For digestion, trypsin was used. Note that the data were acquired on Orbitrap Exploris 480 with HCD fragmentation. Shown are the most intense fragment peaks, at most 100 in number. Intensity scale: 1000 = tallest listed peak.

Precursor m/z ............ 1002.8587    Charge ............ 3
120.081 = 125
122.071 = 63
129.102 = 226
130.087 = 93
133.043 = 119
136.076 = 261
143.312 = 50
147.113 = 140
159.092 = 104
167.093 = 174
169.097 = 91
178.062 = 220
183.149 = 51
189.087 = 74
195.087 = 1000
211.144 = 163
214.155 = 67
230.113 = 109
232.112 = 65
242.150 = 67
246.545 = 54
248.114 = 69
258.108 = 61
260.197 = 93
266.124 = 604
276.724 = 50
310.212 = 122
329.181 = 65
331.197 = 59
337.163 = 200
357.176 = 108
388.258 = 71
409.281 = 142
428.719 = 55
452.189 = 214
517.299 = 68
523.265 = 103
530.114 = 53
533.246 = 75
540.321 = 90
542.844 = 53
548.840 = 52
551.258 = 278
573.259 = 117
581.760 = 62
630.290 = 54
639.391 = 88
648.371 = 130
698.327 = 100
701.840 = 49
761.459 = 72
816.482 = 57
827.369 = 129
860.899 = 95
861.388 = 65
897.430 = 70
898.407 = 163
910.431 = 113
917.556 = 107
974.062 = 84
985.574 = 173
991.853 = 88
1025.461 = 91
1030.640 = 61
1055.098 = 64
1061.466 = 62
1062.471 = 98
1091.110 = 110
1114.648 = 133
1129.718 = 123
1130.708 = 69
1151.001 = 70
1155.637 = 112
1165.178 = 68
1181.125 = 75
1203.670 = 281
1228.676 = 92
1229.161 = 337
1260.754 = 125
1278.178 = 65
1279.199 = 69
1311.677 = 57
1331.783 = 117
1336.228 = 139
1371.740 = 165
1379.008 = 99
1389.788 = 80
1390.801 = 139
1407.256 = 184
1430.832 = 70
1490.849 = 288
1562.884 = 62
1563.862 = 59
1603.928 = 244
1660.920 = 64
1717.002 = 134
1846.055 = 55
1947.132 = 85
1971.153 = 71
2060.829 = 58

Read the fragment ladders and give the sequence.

The precursor's neutral mass is 3005.554 Da, given m/z 1002.8587 and charge 3+.

Start at 19.018 (water plus a proton) and follow the y series from the C-terminus:
y1 147.113: +128.095 = K
y2 260.197: +113.084 = L/I
y3 388.258: +128.061 = Q
y5 648.371: +260.113 = a gap that could be L/I + M(+15.99), or P + Y
y6 761.459: +113.088 = L/I
y7 917.556: +156.097 = R
y8 1030.640: +113.084 = L/I
y9 1129.718: +99.078 = V
y10 1260.754: +131.036 = M
y11 1389.788: +129.034 = E
y12 1490.849: +101.061 = T
y13 1603.928: +113.079 = L/I
y14 1717.002: +113.074 = L/I
Taking the last y ion from MH+ leaves 1289.56 = a gap (residues unknown)

The b-ion series, read from the N-terminus, with a start of 1.007 (one proton):
b2 195.087: +194.080 = a gap that could be G + H
b3 266.124: +71.037 = A
b4 337.163: +71.039 = A
b5 452.189: +115.026 = D
b6 551.258: +99.069 = V
b7 698.327: +147.069 = F
b8 827.369: +129.042 = E
b9 898.407: +71.038 = A
b10 1061.466: +163.059 = Y

Joining the ladders at b 1061.466 and y 1717.002: 229.10 = a gap that could be Q + T

That gives <194.080>AADVFEAY<229.10>LLTEMVLRL<260.113>QLK; these steps do not settle the rest. I and L are not distinguished.

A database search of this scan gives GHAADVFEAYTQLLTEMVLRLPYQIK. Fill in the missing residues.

Gap 194.080 -> GH (194.080)
Gap 229.10 -> TQ (229.106)
Gap 260.113 -> PY (260.116)
Its calculated mass is 3005.568 Da, and the precursor gives 3005.554.

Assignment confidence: near certain
Peaks accounted for: {"147.11": "y1 +K", "260.20": "y2 +I", "388.26": "y3 +Q", "648.37": "y5 +PY", "761.46": "y6 +L", "917.56": "y7 +R", "1030.64": "y8 +L", "1129.72": "y9 +V", "1260.75": "y10 +M", "1389.79": "y11 +E", "1490.85": "y12 +T", "1603.93": "y13 +L", "1717.00": "y14 +L", "1055.10": "y17 2+ +YTQ", "1228.68": "y20 2+ +FEA", "195.09": "b2 +GH", "266.12": "b3 +A", "337.16": "b4 +A", "452.19": "b5 +D", "551.26": "b6 +V", "698.33": "b7 +F", "827.37": "b8 +E", "898.41": "b9 +A", "1061.47": "b10 +Y", "581.76": "b11 2+ +T", "129.10": "y1-H2O", "130.09": "y1-NH3", "248.11": "b3-H2O", "533.25": "b6-H2O", "167.09": "a2", "523.27": "a6", "183.15": "int. LP-CO", "211.14": "int. LP", "214.16": "int. QL-CO", "230.11": "int. TQ", "242.15": "int. QL", "258.11": "int. AAD", "357.18": "int. AADV", "120.08": "immonium F", "136.08": "immonium Y"}